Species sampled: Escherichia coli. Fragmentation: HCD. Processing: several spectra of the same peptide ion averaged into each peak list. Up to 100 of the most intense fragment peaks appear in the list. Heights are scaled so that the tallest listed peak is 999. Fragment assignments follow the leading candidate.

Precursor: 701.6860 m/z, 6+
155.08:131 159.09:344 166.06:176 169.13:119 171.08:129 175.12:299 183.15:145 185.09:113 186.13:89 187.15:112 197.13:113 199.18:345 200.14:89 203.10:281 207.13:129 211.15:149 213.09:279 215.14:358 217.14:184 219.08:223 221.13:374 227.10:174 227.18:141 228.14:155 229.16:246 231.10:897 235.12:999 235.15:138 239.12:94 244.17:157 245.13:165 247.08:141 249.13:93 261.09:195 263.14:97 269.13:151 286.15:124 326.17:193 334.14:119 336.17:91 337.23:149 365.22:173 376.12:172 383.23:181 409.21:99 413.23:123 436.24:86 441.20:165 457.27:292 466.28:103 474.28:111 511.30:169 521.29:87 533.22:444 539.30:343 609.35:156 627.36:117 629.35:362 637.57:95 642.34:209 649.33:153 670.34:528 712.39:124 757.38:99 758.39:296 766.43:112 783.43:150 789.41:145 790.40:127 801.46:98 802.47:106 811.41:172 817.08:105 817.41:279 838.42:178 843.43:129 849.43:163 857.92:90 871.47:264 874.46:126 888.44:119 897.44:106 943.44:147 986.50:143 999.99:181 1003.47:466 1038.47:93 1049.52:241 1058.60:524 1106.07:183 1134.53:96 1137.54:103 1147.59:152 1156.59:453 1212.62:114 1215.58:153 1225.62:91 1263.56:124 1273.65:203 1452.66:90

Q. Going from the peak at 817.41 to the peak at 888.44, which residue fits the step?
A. The interval measures 71.03 and matches alanine (A), residue mass 71.04.

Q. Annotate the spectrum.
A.
175.12	y1
466.28	y3
629.35	y4
758.39	y5
871.47	y6
436.24	y6^2
986.50	y7
1215.58	y9
943.44	y15^2
999.99	y16^2
1049.52	y17^2
1106.07	y18^2
1156.59	y19^2
817.08	y20^3
1273.65	y21^2
849.43	y21^3
286.15	b2
539.30	b5
670.34	b6
817.41	b7
409.21	b7^2
888.44	b8
1003.47	b9
1263.56	b11
1147.59	y19-H2O^2
269.13	b2-NH3
521.29	b5-H2O
511.30	a5
642.34	a6
789.41	a7
334.14	internal FAD
336.17	internal PHT
376.12	internal DME

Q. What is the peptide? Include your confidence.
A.
  ERPGVMFADMELIGIPHTIVLGDRNLDNDDIEYKYR (0.99)

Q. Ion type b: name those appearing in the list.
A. b2, b5, b6, b7, b8, b9 and b11.

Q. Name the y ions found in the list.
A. y1, y3, y4, y5, y6, y7, y9, y15, y16, y17, y18, y19, y20 and y21.

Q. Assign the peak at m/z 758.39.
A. The annotation at m/z 758.39 is y5, which stands for the last 5 residues (EYKYR), charge 1+.